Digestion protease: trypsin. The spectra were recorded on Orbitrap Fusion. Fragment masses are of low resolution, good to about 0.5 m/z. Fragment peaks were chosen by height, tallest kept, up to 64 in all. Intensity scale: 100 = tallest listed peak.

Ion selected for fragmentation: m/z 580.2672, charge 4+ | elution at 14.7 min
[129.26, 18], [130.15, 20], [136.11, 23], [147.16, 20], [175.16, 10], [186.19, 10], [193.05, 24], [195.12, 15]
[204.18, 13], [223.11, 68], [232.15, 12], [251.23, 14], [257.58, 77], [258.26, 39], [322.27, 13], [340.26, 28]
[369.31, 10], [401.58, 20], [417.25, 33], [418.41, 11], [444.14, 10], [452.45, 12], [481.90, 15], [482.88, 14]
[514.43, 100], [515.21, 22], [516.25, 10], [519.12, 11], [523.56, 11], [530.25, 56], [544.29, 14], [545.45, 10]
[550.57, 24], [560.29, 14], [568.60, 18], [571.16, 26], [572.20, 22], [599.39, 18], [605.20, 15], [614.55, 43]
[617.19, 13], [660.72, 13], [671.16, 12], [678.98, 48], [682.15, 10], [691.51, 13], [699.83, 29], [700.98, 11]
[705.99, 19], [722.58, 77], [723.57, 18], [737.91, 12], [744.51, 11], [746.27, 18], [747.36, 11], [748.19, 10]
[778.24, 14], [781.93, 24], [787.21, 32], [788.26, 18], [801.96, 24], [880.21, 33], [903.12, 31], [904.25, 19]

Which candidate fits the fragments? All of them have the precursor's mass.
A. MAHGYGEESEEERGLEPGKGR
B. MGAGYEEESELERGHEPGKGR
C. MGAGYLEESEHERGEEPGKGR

Answer A: MAHGYGEESEEERGLEPGKGR.

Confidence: 0.99
Annotated peaks:
y1 175.16
y2 232.15
y4 417.25
y5 514.43
y11^2 614.55
y12^2 678.98
y13^2 722.58
y14^2 787.21
y16^2 880.21
b3 340.26
b5 560.29
b6 617.19
b7 746.27
b9^2 481.90
b14^2 781.93
b16^2 903.12
b6-18 599.39
b3-18 or y6^2 322.27
imm Y 136.11
y4+i 418.41
b7+i 747.36